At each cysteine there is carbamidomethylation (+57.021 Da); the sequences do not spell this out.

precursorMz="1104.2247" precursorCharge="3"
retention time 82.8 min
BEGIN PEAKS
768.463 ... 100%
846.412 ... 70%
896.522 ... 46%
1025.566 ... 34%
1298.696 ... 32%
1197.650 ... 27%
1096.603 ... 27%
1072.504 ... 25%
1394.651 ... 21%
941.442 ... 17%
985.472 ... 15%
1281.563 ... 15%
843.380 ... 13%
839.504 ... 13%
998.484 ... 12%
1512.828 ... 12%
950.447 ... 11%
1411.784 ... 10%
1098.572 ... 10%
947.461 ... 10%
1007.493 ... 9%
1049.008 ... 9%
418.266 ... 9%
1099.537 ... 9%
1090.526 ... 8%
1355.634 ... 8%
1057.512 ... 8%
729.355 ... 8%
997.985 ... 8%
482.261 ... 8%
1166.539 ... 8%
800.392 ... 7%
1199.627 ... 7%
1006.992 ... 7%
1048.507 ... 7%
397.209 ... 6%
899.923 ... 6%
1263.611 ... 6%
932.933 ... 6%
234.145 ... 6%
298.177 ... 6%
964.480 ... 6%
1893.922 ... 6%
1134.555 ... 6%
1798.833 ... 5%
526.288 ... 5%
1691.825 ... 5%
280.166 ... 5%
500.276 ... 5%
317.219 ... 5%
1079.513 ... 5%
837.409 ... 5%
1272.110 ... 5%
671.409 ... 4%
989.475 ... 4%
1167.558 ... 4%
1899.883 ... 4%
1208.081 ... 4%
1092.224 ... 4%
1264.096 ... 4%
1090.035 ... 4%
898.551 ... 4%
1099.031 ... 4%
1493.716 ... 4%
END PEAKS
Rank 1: IRTENDAGQSPWSNELTLTTAEGAPGPVTGLK
How sure: high
Close rivals: n/a
Mods: none; Formula: C142H228N40O51; Theoretical neutral mass: 3309.6477 Da; Matched intensity: 69%; Cleavages seen: 18 of 31; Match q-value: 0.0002; Protein: Fibronectin type-III domain-containing protein (WBGene00107389, A0A8R1UDF7); Residues: 2363-2394; Precursor neutral mass: 3309.652 Da; Order not fixed by the main ion series: I1-D6, G8-Q9, P11-W12, S13-E15, G26-V28, G30-K32
Peaks accounted for: PVT-18 internal at 280.166, PVT internal at 298.177, y3 at 317.219, y4 at 418.266, y7 at 671.409, b6 at 729.355, y8 at 768.463, b7 at 800.392, y9 at 839.504, b15^2+ at 843.380, y10 at 896.522, b16^2+ at 899.923, b17-18^2+ at 941.442, b17^2+ at 950.447, b9 at 985.472, b18-18^2+ at 997.985, b18-17^2+ at 998.484, b18^2+ at 1006.992, b18^2+ isotope at 1007.493, y11 at 1025.566, b19-18^2+ at 1048.507, b19-17^2+ at 1049.008, b19^2+ at 1057.512, b10 at 1072.504, y12 at 1096.603, b20-18^2+ at 1099.031, b20-18^2+ isotope at 1099.537, b21-18^2+ at 1134.555, y13 at 1197.650, b22^2+ at 1208.081, b24^2+ at 1272.110, y14 at 1298.696, b12 at 1355.634, y15 at 1411.784, y16 at 1512.828, b16 at 1798.833, b17 at 1899.883

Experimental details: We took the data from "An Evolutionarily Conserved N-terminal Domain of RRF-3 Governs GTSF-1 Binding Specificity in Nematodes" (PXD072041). The study's record names Caenorhabditis briggsae and Pristionchus pacificus. The enzyme used for digestion was trypsin. These are HCD spectra acquired on Q Exactive Plus.